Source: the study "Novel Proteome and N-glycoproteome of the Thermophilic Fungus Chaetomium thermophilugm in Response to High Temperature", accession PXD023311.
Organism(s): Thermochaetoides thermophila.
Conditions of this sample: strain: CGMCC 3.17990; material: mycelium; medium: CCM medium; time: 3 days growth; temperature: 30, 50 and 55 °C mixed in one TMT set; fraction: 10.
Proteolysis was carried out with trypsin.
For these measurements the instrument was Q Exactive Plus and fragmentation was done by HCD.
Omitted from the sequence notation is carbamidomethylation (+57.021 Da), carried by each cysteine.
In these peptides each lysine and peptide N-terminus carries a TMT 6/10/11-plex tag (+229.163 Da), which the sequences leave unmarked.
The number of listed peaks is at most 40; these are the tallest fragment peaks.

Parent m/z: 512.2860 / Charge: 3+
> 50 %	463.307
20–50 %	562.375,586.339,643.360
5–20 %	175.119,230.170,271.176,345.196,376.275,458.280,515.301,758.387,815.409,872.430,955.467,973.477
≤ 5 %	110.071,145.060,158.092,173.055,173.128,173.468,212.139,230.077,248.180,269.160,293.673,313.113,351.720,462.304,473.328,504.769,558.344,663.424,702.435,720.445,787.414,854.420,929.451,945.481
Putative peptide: DLGAGN(+0.98)GGTVSK (confidence 99%)
Monoisotopic mass: 1533.8404 Da
Bond coverage: 11 of 11
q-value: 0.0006
Taxon: Chaetomium thermophilum
Precursor neutral mass: 1533.836 Da
Peak assignments: 145.06 internal GN(+0.98)-CO; 173.06 internal GN(+0.98); 230.08 internal GN(+0.98)G; 230.17 intact tag; 345.20 b1; 351.72 y5-H2O(2+); 376.28 y1; 458.28 b2; 463.31 y2; 515.30 b3; 558.34 a4; 562.38 y3; 586.34 b4; 643.36 b5; 663.42 y4; 702.44 y5-H2O; 720.45 y5; 758.39 b6; 787.41 a7; 815.41 b7; 854.42 b8-H2O; 872.43 b8; 945.48 a9; 955.47 b9-H2O; 973.48 b9